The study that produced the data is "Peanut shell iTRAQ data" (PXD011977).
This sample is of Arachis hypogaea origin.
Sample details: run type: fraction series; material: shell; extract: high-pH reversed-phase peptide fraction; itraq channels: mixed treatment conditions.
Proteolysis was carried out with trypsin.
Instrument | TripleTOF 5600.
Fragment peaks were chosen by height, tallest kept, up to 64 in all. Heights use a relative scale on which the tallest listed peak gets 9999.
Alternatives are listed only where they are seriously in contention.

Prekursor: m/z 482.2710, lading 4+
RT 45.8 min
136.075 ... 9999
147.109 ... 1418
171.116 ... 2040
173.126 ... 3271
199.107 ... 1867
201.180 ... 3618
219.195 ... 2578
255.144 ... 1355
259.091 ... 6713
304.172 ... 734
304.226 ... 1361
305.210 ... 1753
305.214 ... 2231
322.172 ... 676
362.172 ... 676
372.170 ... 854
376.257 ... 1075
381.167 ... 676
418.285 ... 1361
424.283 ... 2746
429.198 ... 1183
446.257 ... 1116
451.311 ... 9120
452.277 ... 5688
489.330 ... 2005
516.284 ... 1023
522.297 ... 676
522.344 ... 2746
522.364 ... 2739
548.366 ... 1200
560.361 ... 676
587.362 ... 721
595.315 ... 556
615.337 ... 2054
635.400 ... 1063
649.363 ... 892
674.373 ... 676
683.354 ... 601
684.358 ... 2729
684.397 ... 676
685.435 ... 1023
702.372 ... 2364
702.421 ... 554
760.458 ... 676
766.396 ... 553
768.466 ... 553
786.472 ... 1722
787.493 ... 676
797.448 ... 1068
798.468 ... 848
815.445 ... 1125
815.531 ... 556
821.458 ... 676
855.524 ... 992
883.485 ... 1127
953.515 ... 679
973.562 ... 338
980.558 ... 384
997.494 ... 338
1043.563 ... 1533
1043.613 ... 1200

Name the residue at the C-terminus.
Lysine (K)

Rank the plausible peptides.
1. (+304.21)-FYSLLDPTYAK(+304.21) (prob. 99%)

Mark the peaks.
451.311 = y1 | 522.364 = y2 | 685.435 = y3 | 786.472 = y4 | 883.485 = y5 | 452.277 = b1 | 615.337 = b2 | 702.372 = b3 | 815.445 = b4 | 1043.563 = b6 | 768.466 = y4-H2O | 980.558 = y6-H2O | 684.358 = b3-H2O | 797.448 = b4-H2O | 424.283 = a1 | 587.362 = a2 | 674.373 = a3 | 199.107 = internal PT | 362.172 = internal PTY | 136.075 = imm. Y | 305.210 = intact tag

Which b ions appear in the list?
b1, b2, b3, b4 and b6.

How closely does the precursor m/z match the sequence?
The error is -10.9 ppm relative to the theoretical m/z of 482.2763.